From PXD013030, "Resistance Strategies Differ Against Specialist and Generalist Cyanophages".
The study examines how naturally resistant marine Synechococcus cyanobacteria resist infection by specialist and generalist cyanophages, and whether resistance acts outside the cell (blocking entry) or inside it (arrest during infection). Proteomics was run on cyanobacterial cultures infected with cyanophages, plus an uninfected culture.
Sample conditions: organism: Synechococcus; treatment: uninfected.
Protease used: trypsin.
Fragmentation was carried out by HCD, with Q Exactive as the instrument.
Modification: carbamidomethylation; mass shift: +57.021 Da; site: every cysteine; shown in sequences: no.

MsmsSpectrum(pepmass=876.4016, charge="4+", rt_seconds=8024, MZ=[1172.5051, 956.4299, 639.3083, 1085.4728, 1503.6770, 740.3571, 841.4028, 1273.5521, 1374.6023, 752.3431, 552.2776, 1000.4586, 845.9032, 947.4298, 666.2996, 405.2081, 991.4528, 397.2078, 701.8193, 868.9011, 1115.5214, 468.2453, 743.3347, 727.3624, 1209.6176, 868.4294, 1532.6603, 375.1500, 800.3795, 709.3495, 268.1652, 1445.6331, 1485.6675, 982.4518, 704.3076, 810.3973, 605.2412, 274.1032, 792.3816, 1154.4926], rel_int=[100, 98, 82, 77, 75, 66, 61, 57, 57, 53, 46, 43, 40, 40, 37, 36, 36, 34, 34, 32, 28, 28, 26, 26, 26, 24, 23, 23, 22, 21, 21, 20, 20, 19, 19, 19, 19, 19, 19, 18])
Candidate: SDATTEVKDPATDATPAVEASATTSEDTTSFTER
How sure: confident, 99%
Runners-up: none
Chemical formula: C143H228N38O64; Calculated monoisotopic mass: 3501.5755 Da; Precursor error: +0.5 ppm; Explained intensity: 84%; Bond coverage: 21 of 33; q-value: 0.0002; Order not fixed by the main ion series: S1-A3, T5-E6, K8-D9, P10-A11, T12-D13, P16-A20, T32-R34
Peak labels:
268.1652  internal PAV
274.1032  b3+
375.1500  b4+
397.2078  internal PAVE
405.2081  y3+
468.2453  internal PAVEA
552.2776  y4+
605.2412  b6+
639.3083  y5+
666.2996  b13++
701.8193  b14++
704.3076  b7+
740.3571  y6+
743.3347  b15-H2O++
752.3431  b15++
841.4028  y7+
947.4298  b9+
956.4299  y8+
991.4528  y19-H2O++
1000.4586  y19++
1085.4728  y9+
1115.5214  b11+
1154.4926  y10-H2O+
1172.5051  y10+
1273.5521  y11+
1374.6023  y12+
1445.6331  y13+
1485.6675  b15-H2O+
1503.6770  b15+
1532.6603  y14+